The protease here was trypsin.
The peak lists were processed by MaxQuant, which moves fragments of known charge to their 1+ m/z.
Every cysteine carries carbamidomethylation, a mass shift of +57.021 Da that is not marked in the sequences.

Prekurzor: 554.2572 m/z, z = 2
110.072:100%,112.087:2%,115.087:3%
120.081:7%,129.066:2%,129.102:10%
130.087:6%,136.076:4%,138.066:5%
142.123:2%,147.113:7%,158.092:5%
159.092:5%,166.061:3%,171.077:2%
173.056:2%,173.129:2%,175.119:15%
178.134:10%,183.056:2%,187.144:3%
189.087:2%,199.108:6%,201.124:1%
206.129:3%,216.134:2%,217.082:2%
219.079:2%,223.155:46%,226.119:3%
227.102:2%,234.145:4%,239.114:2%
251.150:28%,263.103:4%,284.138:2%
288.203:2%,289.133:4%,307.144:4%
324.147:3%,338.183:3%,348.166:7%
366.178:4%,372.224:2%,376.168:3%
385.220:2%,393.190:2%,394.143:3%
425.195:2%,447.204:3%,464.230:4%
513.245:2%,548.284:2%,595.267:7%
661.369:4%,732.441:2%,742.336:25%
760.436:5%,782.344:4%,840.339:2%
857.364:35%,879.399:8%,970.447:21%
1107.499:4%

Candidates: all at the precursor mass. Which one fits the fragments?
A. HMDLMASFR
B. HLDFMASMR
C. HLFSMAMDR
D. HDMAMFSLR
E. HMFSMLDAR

B, namely HLDFMASMR. The matched b and y ions number 2 for A, 10 for B, 4 for C, 3 for D and 2 for E.

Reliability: near certain, 99%
Ions assigned: immonium H at 110.07, immonium R-NH3 at 112.09, immonium F at 120.08, y1-NH3 at 158.09, y1 at 175.12, int SM at 219.08, a2 at 223.16, b2 at 251.15, int DF at 263.10, y2-NH3 at 289.13, a3 at 338.18, b3-H2O at 348.17, b3 at 366.18, y3-NH3 at 376.17, y3 at 393.19, int DFM at 394.14, y4-NH3 at 447.20, y4 at 464.23, b4 at 513.25, y5 at 595.27, y6 at 742.34, y7-NH3 at 840.34, y7 at 857.36, y8 at 970.45, prec at 1107.50